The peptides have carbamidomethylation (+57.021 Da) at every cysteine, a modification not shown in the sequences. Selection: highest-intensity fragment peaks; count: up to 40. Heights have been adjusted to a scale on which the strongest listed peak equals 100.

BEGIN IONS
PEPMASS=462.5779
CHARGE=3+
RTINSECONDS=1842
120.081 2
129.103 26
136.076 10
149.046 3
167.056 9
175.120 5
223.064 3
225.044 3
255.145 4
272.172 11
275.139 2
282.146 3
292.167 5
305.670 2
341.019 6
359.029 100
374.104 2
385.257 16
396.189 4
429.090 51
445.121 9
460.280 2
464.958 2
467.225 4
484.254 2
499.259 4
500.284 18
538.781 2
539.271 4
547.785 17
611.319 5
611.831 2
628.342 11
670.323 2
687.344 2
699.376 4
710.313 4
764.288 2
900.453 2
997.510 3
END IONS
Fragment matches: 175.120 y1 +R, 272.172 y2 +P, 385.257 y3 +L, 500.284 y4 +D, 628.342 y5 +Q, 699.376 y6 +A, 900.453 y8 +SN, 997.510 y9 +P, 499.259 y9²⁺, 547.785 y10²⁺ +P, 611.831 y11²⁺ +K, 292.167 b2 +YK, 687.344 b6, 255.145 y2-NH3, 611.319 y5-NH3, 305.670 y5-H2O²⁺, 538.781 y10-H2O²⁺, 539.271 y10-NH3²⁺, 275.139 b2-NH3, 670.323 b6-NH3, 282.146 internal PPS, 396.189 internal PPSN, 467.225 internal PPSNA, 136.076 imm(Y)
Call: YKPPSNAQDLPR
Certainty: 0.99
Chemical formula: C61H96N18O19; Monoisotopic mass: 1384.7099 Da; Share of listed intensity explained: 39%; Backbone bonds with an ion: 10 of 11; From protein: Ubiquitin carboxyl-terminal hydrolase 25 (USP25, Q9UHP3); Organism: Homo sapiens

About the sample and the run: Sampled organism(s): Homo sapiens. MS2 fragmentation method: HCD.